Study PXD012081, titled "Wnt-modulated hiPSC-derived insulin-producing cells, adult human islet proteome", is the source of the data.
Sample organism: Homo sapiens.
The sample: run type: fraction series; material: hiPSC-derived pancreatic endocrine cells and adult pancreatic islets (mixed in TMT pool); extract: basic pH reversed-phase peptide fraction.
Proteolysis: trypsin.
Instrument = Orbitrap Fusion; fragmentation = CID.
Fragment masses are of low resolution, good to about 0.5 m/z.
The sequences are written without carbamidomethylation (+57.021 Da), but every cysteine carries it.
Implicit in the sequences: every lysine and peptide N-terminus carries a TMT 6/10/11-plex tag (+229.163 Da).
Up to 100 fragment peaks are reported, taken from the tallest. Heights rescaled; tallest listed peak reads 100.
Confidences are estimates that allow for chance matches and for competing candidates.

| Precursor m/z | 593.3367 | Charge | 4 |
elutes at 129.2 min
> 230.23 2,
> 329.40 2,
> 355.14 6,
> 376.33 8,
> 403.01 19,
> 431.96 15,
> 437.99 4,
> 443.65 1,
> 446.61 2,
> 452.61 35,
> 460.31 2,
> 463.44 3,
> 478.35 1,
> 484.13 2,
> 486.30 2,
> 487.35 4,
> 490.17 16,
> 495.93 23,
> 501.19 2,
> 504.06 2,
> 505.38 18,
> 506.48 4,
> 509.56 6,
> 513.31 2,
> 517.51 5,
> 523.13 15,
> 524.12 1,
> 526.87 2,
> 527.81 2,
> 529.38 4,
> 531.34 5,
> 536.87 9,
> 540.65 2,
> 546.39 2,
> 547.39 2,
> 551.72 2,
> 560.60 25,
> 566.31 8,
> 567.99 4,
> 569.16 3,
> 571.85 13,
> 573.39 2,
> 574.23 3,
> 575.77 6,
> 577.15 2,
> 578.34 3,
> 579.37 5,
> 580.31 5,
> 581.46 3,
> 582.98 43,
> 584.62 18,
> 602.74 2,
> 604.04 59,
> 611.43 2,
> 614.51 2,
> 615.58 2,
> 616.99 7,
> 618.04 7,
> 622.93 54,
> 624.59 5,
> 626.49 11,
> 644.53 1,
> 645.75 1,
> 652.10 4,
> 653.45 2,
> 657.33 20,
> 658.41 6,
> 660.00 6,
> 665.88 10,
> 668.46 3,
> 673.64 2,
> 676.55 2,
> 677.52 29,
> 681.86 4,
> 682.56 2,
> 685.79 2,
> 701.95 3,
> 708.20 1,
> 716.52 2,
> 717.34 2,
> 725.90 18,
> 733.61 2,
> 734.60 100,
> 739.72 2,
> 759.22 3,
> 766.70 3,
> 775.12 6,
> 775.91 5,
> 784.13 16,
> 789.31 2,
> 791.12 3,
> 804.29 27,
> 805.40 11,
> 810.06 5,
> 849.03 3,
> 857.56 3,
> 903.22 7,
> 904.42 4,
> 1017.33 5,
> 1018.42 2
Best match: ALDQFVNFSEQKEK (99%)
Modifications: only the fixed ones
Calculated mass: 2369.3199 Da
Mass error: -0.9 ppm
Matched intensity: 55%
Bond coverage: 11 of 13
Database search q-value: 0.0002
Stretches of unproven order: A1-D3
Fragment matches:
* 734.60 = y8++
* 604.04 = y6++
* 582.98 = b8++
* 677.52 = y7++
* 804.29 = b5
* 560.60 = y5++
* 495.93 = y4++
* 657.33 = b4
* 725.90 = y8-NH3++ or y8-H2O++
* 505.38 = y2
* 784.13 = y9++
* 490.17 = y8+++
* 523.13 = y9+++
* 431.96 = y3++
* 626.49 = b9++
* 805.40 = b5 M+1
* 376.33 = y1
* 658.41 = b4 M+1
* 506.48 = y2 M+1
* 529.38 = b3
* 857.56 = y10++